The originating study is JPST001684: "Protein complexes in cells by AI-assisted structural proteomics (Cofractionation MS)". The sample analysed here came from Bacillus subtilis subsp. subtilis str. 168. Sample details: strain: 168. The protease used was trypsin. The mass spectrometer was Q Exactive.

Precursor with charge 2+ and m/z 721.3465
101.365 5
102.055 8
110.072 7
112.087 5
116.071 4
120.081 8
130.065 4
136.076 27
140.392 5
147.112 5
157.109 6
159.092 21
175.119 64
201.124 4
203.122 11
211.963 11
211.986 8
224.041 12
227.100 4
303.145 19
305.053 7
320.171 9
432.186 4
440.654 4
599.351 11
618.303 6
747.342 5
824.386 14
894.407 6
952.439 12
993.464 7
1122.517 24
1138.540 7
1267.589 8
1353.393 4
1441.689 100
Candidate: YREVFEQWER (0.99)
Modified residues: none | Monoisotopic mass: 1440.6786 Da | Error: -0.1 ppm | Bond coverage: 8 of 9 | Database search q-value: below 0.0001 | Protein match: Isochorismate synthase MenF (menF, P23973) | Residues: 86-95 | Observed mass: 1440.678 Da
Peak annotations: 102.055 [E immonium], 112.087 [R-NH3 immonium], 120.081 [F immonium], 136.076 [Y immonium], 157.109 [y1-H2O], 159.092 [W immonium], 175.119 [y1], 303.145 [b2-NH3], 320.171 [b2], 432.186 [b3-NH3], 618.303 [y4], 747.342 [y5], 824.386 [b6], 894.407 [y6], 952.439 [b7], 993.464 [y7], 1122.517 [y8], 1138.540 [b8], 1267.589 [b9], 1441.689 [precursor]